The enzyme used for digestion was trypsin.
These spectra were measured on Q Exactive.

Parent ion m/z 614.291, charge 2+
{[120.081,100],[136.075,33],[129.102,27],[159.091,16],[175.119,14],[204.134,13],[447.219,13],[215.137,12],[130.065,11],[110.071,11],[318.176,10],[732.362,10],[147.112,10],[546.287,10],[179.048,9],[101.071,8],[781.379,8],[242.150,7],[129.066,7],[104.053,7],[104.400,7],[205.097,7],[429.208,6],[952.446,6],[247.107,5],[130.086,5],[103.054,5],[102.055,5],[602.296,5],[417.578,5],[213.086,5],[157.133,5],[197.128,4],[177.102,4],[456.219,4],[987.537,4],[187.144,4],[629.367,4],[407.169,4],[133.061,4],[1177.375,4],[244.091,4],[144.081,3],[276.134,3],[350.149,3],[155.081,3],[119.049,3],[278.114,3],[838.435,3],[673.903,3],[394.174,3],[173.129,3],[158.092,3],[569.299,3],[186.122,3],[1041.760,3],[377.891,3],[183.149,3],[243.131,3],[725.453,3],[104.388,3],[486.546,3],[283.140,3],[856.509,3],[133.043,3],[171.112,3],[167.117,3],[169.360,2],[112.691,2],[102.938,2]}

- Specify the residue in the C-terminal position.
  Lysine, K.

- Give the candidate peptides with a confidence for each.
  GAFGYWVENGK
Estimated confidence: confident
Other candidates: none in contention

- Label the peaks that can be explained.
  120.081 (imm. F), 136.075 (imm. Y), 129.102 (y1-H2O+), 159.091 (imm. W), 204.134 (y2+), 447.219 (y4+), 318.176 (y3+), 732.362 (y6+), 147.112 (y1+), 546.287 (y5+), 101.071 (a2+), 129.066 (b2+), 205.097 (int FG), 429.208 (y4-H2O+), 952.446 (y8+), 130.086 (y1-NH3+), 102.055 (imm. E), 177.102 (int FG-CO), 407.169 (int GYW), 244.091 (int EN), 276.134 (b3+), 350.149 (int YW), 186.122 (y2-H2O+)

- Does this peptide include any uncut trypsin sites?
  No.

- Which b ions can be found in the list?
  b2 and b3.